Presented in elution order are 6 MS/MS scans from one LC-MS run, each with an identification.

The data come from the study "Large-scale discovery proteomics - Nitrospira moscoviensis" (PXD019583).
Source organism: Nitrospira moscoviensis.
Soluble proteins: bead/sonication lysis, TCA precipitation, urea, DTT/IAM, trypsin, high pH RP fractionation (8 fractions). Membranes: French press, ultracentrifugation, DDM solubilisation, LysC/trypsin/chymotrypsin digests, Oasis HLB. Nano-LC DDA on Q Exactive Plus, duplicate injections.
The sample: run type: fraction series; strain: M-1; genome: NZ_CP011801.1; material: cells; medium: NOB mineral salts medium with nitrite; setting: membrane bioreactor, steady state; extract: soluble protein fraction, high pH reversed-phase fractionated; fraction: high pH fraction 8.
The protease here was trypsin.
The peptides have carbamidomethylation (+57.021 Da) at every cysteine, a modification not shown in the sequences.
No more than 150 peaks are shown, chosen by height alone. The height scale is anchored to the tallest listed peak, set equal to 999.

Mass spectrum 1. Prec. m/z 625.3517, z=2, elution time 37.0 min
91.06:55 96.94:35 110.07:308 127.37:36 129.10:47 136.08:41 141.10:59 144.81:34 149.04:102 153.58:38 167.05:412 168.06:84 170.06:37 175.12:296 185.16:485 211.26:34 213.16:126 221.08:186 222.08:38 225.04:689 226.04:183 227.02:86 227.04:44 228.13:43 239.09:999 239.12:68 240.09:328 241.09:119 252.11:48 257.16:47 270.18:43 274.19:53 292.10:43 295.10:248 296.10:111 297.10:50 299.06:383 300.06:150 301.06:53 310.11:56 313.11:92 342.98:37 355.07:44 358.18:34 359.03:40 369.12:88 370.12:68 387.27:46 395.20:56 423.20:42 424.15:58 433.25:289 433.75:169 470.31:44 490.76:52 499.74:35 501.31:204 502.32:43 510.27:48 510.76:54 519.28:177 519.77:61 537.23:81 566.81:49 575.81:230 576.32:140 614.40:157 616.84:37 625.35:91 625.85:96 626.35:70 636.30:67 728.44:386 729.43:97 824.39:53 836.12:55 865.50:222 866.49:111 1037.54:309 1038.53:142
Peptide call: VLGDHNINIVR
Confidence in the match: near certain
Elemental formula: C54H92N18O16 | Precursor mass error: -4.0 ppm | Source protein: D-3-phosphoglycerate dehydrogenase (serA, A0A0K2GHQ9) | Location: 476-486 | Species: Nitrospira moscoviensis | Measured neutral mass: 1248.689 Da
Annotation:
110.07	imm H
175.12	y1
185.16	a2
213.16	b2
257.16	y2-NH3
270.18	b3
274.19	y2
310.11	internal GDH
387.27	y3
423.20	internal LGDH
424.15	internal GDHN
433.25	y7++
433.75	y7++ isotope
490.76	y8++
501.31	y4
502.32	y4 isotope
510.27	y9-H2O++
510.76	y9-NH3++
519.28	y9++
566.81	y10-H2O++
575.81	y10++
576.32	y10++ isotope
614.40	y5
616.84	precursor-NH3++
636.30	b6
728.44	y6
865.50	y7
1037.54	y9

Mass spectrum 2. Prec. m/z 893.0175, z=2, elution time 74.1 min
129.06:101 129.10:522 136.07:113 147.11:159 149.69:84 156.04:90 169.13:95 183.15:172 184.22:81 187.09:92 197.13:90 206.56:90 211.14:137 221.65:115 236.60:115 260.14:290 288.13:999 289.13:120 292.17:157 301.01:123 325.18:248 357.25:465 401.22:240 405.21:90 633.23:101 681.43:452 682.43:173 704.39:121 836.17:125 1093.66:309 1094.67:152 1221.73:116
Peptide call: TWIYKGELLPVQPLK
Confidence in the match: very likely
Elemental formula: C87H137N19O21 | Precursor mass error: -1.8 ppm | Source protein: Small ribosomal subunit protein uS3 (rpsC, A0A0K2G9M2) | Location: 199-213 | Species: Nitrospira moscoviensis | Measured neutral mass: 1784.020 Da
Annotation:
129.10	y1-H2O
136.07	imm Y
147.11	y1
169.13	internal PV-CO
183.15	internal LP-CO
197.13	internal PV
211.14	internal LP
260.14	a2
288.13	b2
289.13	b2 isotope
292.17	internal YK
325.18	internal PVQ
357.25	y3
401.22	b3
681.43	y6
682.43	y6 isotope
1093.66	y10
1094.67	y10 isotope

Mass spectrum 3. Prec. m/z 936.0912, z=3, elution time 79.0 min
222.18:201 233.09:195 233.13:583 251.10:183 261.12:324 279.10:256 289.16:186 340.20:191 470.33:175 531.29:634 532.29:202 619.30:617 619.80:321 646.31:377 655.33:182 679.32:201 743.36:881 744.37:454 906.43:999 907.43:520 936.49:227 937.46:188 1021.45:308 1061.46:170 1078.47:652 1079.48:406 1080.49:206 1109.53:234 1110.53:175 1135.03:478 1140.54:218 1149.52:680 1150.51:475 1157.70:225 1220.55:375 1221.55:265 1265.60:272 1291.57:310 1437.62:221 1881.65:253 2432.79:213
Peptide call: YDPYFDRPGLYQAAAGDYPDNLER
Confidence in the match: very likely
Elemental formula: C127H176N32O41 | Precursor mass error: -5.4 ppm | Source protein: Glycogen synthase (glgA, A0A0K2GFS6) | Location: 100-123 | Species: Nitrospira moscoviensis | Measured neutral mass: 2805.252 Da
Annotation:
233.13	internal PY-CO
251.10	a2
261.12	internal PY
279.10	b2
531.29	y4
532.29	y4 isotope
646.31	y5
679.32	internal PYFDR
743.36	y6
906.43	y7
907.43	y7 isotope
1021.45	y8
1061.46	y9-NH3
1078.47	y9
1079.48	y9 isotope
1149.52	y10
1150.51	y10 isotope
1220.55	y11
1221.55	y11 isotope
1291.57	y12

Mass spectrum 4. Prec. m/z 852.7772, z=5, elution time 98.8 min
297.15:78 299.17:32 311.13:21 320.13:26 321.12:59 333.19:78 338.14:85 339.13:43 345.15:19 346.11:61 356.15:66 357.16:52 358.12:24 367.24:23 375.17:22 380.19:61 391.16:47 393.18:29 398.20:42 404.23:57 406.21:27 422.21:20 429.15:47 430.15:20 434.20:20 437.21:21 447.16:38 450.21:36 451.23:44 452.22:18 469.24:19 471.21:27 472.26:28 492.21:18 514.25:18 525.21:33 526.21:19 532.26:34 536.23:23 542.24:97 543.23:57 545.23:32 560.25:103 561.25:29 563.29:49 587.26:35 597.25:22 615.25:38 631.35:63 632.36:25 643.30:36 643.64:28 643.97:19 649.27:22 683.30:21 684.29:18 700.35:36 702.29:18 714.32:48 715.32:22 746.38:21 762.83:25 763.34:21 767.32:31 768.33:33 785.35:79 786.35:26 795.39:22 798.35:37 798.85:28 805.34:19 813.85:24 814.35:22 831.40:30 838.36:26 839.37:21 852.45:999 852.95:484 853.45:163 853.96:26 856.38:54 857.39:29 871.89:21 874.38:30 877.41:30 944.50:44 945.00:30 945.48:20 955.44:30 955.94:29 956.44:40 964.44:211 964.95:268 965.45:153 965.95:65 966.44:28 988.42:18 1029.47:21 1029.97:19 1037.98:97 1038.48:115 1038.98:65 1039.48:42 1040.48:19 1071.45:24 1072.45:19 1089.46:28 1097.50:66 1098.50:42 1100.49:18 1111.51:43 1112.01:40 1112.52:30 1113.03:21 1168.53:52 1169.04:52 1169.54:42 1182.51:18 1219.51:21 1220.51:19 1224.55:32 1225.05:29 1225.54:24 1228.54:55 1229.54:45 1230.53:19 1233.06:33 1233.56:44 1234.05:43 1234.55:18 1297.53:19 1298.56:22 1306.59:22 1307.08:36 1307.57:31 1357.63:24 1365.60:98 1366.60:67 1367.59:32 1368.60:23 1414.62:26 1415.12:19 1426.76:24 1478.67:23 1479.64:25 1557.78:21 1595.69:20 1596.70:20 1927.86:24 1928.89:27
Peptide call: ANCTLPGAATGCSTANTFENFFPTNHIHMGYMDVQAWK
Confidence in the match: near certain
Elemental formula: C186H271N51O57S4 | Precursor mass error: -6.1 ppm | Source protein: Alginate export domain-containing protein (NITMOv2_4425, A0A0K2GIM6) | Location: 423-460 | Species: Nitrospira moscoviensis | Measured neutral mass: 4258.850 Da
Annotation:
297.15	internal PGAA
299.17	internal VQA
333.19	y2
346.11	b3
357.16	internal CTL-H2O
375.17	internal CTL
391.16	internal FEN
398.20	internal PGAAT
404.23	y3
429.15	b4-H2O
434.20	internal ANTF
447.16	b4
450.21	internal PTNH
542.24	b5-H2O
543.23	b5-NH3
560.25	b5
561.25	b5 isotope
631.35	y5
632.36	y5 isotope
643.30	y16+++
643.64	y16+++ isotope
643.97	y16+++ 2nd isotope
683.30	y11++
700.35	internal PTNHIH
714.32	b7
715.32	b7 isotope
746.38	y6
768.33	b8-NH3
785.35	b8
786.35	b8 isotope
856.38	b9
857.39	b9 isotope
877.41	y7
955.44	y16-H2O++
955.94	y16-H2O++ isotope
956.44	y16-H2O++ 2nd isotope
964.44	y16++
964.95	y16++ isotope
965.45	y16++ 2nd isotope
965.95	y16++ 3rd isotope
1029.47	y26+++
1037.98	y17++
1038.48	y17++ isotope
1038.98	y17++ 2nd isotope
1039.48	y17++ 3rd isotope
1097.50	y9
1098.50	y9 isotope
1111.51	y18++
1112.01	y18++ isotope
1112.52	y18++ 2nd isotope
1168.53	y19++
1169.04	y19++ isotope
1169.54	y19++ 2nd isotope
1224.55	y20-NH3++
1225.05	y20-NH3++ isotope
1228.54	y10
1229.54	y10 isotope
1233.06	y20++
1233.56	y20++ isotope
1306.59	y21++
1307.08	y21++ isotope
1365.60	y11
1366.60	y11 isotope
1367.59	y11 2nd isotope
1368.60	y11 3rd isotope
1478.67	y12
1927.86	y16

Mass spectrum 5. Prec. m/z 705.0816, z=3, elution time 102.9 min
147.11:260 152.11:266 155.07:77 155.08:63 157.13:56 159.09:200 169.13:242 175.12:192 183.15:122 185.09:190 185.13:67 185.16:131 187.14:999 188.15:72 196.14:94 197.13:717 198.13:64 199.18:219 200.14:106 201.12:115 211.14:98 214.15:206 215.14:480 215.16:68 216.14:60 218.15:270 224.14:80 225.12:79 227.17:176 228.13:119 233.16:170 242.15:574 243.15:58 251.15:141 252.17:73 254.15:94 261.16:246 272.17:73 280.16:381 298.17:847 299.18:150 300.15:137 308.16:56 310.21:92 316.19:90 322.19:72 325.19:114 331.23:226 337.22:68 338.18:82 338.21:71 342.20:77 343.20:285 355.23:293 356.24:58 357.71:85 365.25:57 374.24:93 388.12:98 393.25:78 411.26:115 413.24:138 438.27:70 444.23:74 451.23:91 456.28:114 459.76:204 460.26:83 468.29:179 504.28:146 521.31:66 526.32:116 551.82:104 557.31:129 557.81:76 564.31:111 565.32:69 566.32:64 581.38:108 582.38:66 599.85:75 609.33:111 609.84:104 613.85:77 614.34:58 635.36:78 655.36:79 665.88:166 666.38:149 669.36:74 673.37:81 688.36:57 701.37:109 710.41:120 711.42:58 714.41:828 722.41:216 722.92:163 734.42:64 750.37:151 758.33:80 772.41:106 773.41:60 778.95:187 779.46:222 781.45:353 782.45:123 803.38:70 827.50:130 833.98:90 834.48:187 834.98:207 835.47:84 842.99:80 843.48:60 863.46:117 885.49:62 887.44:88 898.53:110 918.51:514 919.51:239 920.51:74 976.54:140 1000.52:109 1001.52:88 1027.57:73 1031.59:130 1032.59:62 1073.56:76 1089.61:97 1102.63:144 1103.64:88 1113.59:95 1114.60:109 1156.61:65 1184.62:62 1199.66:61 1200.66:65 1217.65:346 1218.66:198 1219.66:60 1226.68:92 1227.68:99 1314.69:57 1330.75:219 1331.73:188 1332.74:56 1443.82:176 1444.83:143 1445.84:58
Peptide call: LTTLQLLLDALHAELHLAK
Confidence in the match: near certain
Elemental formula: C97H165N25O27 | Precursor mass error: -3.6 ppm | Source protein: DUF262 domain-containing protein (NITMOv2_3340, A0A0K2GFJ8) | Location: 89-107 | Species: Nitrospira moscoviensis | Measured neutral mass: 2112.223 Da
Annotation:
147.11	y1
157.13	internal AL-CO
185.13	internal AL
187.14	a2
188.15	a2 isotope
197.13	b2-H2O
198.13	b2-H2O isotope
199.18	internal LL-CO
200.14	y2-H2O
201.12	y2-NH3
214.15	internal LQ-CO
215.14	b2
215.16	internal LQ-CO isotope
216.14	b2 isotope
218.15	y2
227.17	internal LL
242.15	internal LQ
243.15	internal LQ isotope
251.15	internal LH
298.17	b3-H2O
299.18	b3-H2O isotope
300.15	internal LDA
316.19	b3
322.19	internal ALH
325.19	internal TLQ-H2O
331.23	y3
342.20	internal LLD
343.20	internal TLQ
355.23	internal LQL
356.24	internal LQL isotope
411.26	b4-H2O
413.24	internal LLDA
451.23	internal LHAE
456.28	internal TLQL
459.76	y8++
460.26	y8++ isotope
468.29	y4
551.82	y10++
581.38	y5
582.38	y5 isotope
609.33	y11++
609.84	y11++ isotope
665.88	y12++
666.38	y12++ isotope
710.41	y6
711.42	y6 isotope
722.41	y13++
722.92	y13++ isotope
778.95	y14++
781.45	y7
782.45	y7 isotope
833.98	y15-H2O++
834.48	y15-NH3++
834.98	y15-NH3++ isotope
842.99	y15++
843.48	y15++ isotope
918.51	y8
919.51	y8 isotope
920.51	y8 2nd isotope
1031.59	y9
1032.59	y9 isotope
1102.63	y10
1103.64	y10 isotope
1199.66	y11-H2O
1200.66	y11-H2O isotope
1217.65	y11
1218.66	y11 isotope
1219.66	y11 2nd isotope
1330.75	y12
1443.82	y13
1444.83	y13 isotope
1445.84	y13 2nd isotope

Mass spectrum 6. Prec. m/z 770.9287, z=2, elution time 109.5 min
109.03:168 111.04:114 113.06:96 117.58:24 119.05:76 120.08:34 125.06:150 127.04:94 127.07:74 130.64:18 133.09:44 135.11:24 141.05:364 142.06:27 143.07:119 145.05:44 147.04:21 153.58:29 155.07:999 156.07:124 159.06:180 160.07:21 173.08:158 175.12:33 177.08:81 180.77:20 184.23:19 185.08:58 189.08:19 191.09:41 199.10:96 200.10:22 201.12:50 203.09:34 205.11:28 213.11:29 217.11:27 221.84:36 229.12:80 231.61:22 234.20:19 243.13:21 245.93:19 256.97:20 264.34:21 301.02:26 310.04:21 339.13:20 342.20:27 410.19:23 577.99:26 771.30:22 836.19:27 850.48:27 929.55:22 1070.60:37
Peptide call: DLLELVEDVLLNR
Confidence in the match: very likely
Elemental formula: C68H117N17O23 | Precursor mass error: -5.2 ppm | Source protein: Methionine synthase (metH, A0A0K2GCU2) | Location: 615-627 | Species: Nitrospira moscoviensis | Measured neutral mass: 1539.843 Da
Annotation:
175.12	y1
201.12	a2
229.12	b2
342.20	b3
1070.60	y9